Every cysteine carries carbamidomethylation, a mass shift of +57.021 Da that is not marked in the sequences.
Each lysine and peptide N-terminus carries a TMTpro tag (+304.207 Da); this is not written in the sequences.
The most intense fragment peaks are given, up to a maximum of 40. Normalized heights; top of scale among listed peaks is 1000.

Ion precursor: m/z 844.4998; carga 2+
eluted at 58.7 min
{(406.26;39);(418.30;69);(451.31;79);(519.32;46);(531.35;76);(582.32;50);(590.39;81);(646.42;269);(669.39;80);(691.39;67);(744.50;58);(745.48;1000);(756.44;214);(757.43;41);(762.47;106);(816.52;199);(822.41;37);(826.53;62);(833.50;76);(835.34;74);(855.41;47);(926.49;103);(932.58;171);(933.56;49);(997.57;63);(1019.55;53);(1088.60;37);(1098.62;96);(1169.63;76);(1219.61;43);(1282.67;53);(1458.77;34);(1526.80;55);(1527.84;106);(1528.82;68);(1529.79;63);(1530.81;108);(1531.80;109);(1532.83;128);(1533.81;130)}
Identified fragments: b1 (406.26), y1 (451.31), b2 (519.32), y2 (582.32), b3 (590.39), y3 (669.39), b4 (691.39), b5-H2O (744.50), b5-NH3 (745.48), y4 (756.44), y4 M+1 (757.43), b5 (762.47), b6-NH3 (816.52), b6 (833.50), y5 (855.41), y6 (926.49), b7 (932.58), b7 M+1 (933.56), y7 (997.57), b8 (1019.55), b9-H2O (1088.60), y8 (1098.62), y9 (1169.63), b10-H2O (1219.61), y10 (1282.67)
What it could be:
1) TLATAAVSSMK (99%)
Calculated mass: 1686.9835 Da
Precursor error: +0.9 ppm
Explained intensity: 68%
Bonds covered: 10 of 10
From protein: Gamma-adducin (ADD3, Q9UEY8)
Location: 234-244
Peptide ends: one end was not made by the enzyme
Stretches of unproven order: none

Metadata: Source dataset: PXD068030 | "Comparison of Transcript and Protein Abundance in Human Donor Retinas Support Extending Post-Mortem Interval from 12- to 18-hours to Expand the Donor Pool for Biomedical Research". Sample: Homo sapiens. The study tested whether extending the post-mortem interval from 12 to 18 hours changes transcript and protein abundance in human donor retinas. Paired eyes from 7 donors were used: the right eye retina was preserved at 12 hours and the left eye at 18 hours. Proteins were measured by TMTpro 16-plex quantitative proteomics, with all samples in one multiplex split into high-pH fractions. Cleavage enzyme: trypsin. The mass spectrometer used was Orbitrap Eclipse, with CID as the fragmentation method. Fragment tolerance: 0.5 m/z.